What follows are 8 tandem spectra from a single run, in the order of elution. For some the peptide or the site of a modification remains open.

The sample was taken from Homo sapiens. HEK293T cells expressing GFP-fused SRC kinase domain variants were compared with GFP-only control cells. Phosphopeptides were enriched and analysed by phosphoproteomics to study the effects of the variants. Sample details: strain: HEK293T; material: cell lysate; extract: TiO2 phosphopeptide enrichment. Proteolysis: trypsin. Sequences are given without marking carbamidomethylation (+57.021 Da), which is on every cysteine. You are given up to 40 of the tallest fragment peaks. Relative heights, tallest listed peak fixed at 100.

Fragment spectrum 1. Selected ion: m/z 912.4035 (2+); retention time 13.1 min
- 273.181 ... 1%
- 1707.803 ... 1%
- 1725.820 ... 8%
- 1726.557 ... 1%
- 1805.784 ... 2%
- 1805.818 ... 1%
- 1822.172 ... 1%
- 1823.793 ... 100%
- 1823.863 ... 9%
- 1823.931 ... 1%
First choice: ADREVQAEQPSSSS[Phospho]PR
Confidence in the match: 35%
Lower-ranked matches: ADREVQAEQPSSS[Phospho]SPR, probability 10%; ADREVQAEQPSS[Phospho]SSPR, probability 10%; ADREVQAEQPS[Phospho]SSSPR, probability 5%
Localization is not certain.
Peak annotations (best match):
1823.79	precursor

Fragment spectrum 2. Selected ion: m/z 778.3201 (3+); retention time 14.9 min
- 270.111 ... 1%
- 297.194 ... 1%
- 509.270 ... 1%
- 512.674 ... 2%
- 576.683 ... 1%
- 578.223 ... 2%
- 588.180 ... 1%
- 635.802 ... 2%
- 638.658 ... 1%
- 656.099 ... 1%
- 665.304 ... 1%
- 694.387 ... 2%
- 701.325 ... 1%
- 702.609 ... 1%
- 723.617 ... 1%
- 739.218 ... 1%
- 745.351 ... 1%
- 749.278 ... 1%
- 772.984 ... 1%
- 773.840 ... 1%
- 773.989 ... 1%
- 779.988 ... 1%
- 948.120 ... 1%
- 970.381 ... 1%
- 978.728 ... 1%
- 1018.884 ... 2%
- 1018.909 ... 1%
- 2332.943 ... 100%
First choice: APKPDGPGGGPGGSHMGGNY[Phospho]GDDR
Confidence in the match: 40%
Lower-ranked matches: APKPDGPGGGPGGS[Phospho]HMGGNYGDDR, probability 20%
Localization is not certain.
Peak annotations (best match):
2332.94	precursor
1018.88	y21^2
297.19	b3
509.27	b5

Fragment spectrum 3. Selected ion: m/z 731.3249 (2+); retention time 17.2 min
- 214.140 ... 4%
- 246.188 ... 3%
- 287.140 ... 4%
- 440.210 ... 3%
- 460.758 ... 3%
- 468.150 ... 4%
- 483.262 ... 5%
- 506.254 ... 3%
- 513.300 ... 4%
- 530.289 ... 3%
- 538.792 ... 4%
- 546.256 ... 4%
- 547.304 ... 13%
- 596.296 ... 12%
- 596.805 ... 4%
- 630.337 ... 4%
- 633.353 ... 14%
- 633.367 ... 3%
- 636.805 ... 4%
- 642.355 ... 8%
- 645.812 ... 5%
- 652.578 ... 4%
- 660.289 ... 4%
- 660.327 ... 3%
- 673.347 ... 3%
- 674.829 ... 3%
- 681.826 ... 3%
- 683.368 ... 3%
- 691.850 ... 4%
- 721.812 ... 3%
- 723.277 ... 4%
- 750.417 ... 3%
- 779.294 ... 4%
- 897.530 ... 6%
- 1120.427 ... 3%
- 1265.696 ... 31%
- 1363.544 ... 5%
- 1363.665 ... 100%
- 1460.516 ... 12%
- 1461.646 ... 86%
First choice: TAS[Phospho]QLS[Phospho]ENKPVK
Confidence in the match: 80%
Lower-ranked matches: T[Phospho]ASQLS[Phospho]ENKPVK, probability 10%
Localization is not certain.
Peak annotations (best match):
1461.65	precursor
596.30	y10-H3PO4^2
483.26	b5-H3PO4
779.29	b7-H3PO4
468.15	b4

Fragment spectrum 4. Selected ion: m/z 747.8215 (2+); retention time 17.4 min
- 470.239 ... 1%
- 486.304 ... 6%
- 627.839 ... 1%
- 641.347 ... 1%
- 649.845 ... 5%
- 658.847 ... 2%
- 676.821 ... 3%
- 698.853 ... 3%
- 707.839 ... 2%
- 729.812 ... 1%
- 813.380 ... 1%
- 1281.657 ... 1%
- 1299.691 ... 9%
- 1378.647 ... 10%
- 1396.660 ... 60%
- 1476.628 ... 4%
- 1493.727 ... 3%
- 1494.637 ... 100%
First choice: RS[Phospho]ATSTSAS[Phospho]PTLR
Confidence in the match: 15%
Lower-ranked matches: RSATS[Phospho]TSAS[Phospho]PTLR, probability 10%; RSATSTS[Phospho]AS[Phospho]PTLR, probability 10%; RSAT[Phospho]STSAS[Phospho]PTLR, probability 5%
Localization is not certain.
Peak annotations (best match):
1494.64	precursor
486.30	y4

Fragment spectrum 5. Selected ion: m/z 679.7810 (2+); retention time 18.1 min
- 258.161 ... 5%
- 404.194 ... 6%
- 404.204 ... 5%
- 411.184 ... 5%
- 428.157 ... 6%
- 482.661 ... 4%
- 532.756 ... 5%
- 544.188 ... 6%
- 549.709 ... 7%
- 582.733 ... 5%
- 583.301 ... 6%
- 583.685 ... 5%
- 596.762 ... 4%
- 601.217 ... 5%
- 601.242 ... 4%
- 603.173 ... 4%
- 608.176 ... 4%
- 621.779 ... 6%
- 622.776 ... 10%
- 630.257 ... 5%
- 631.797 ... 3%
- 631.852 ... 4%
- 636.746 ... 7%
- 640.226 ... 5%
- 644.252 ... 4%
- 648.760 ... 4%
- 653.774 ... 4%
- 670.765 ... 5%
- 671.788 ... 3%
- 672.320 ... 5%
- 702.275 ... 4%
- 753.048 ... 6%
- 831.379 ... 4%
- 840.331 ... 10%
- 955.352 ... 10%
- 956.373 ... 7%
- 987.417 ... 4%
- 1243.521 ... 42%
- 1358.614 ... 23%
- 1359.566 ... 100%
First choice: DPLY[Phospho]RDDPCK
Confidence in the match: 90%
Mass error: +7.4 ppm; Bond coverage: 3 of 9; Order taken from the database: P2-D6, P8-K10
Peak annotations:
1243.52	y9
840.33	b6
955.35	b7
404.19	y3
670.77	precursor-H2O^2

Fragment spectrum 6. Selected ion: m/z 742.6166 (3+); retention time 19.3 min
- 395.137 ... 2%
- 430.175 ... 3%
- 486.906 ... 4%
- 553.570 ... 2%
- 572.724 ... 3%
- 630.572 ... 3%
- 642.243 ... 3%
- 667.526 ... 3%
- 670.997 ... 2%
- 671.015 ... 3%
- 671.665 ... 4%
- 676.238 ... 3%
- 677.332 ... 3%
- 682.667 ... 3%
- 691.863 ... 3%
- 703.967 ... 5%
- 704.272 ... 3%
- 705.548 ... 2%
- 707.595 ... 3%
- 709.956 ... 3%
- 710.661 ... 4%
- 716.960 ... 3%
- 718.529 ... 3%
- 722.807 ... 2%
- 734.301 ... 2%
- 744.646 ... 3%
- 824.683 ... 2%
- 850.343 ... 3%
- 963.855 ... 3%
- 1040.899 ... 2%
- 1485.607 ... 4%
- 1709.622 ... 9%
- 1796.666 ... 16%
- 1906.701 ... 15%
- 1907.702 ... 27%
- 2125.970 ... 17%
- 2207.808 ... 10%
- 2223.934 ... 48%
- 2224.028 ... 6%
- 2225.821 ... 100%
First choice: DWQSYY[Phospho]Y[Phospho]HHPQDRDR
Confidence in the match: 20%
Lower-ranked matches: DWQSY[Phospho]YY[Phospho]HHPQDRDR, probability 20%; DWQSY[Phospho]Y[Phospho]YHHPQDRDR, probability 15%
Localization is not certain.
Peak annotations (best match):
2225.82	precursor
1907.70	y13-NH3
1796.67	y12
1906.70	y13-H2O
1709.62	y11
642.24	y13^3
430.18	b3
709.96	precursor-H3PO4^3
704.27	y14^3

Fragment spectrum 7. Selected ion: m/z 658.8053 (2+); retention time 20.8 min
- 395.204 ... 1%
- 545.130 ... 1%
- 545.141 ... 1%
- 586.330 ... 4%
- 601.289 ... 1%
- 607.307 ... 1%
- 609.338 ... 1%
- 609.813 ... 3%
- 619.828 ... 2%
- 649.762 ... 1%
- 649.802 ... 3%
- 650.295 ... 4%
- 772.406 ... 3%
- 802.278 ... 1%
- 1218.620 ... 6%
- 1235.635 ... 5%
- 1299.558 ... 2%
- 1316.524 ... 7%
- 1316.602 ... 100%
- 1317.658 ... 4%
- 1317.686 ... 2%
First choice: RGDTY[Phospho]ELQVR
Confidence in the match: 50%
Lower-ranked matches: RGDT[Phospho]YELQVR, probability 5%
Localization is not certain.
Peak annotations (best match):
1316.60	precursor
650.30	precursor-NH3^2
609.81	precursor-H3PO4^2
649.80	precursor-H2O^2
802.28	b6

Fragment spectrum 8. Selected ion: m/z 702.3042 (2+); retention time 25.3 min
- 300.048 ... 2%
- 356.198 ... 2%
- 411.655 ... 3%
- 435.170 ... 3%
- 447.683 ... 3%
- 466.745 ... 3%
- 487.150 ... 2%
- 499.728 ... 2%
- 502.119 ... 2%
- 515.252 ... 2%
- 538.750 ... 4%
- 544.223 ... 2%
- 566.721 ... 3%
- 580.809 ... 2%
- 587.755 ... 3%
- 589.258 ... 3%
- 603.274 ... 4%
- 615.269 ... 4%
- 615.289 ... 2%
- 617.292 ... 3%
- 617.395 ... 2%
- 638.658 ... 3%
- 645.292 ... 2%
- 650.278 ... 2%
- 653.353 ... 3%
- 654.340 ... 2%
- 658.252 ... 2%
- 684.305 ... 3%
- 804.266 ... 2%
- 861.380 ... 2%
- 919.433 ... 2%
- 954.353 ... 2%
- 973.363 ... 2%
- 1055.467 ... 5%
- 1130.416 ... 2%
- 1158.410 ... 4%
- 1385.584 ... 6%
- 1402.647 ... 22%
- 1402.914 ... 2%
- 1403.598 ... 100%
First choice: SSSSGHY[Phospho]VSWVK
Confidence in the match: 90%
Mass error: +1.4 ppm; Bond coverage: 5 of 11; Order taken from the database: Y7-W10, V11-K12
Peak annotations:
1403.60	precursor
1055.47	y8
615.27	y10^2
1158.41	b10
499.73	y7^2
650.28	y11-NH3^2
861.38	y6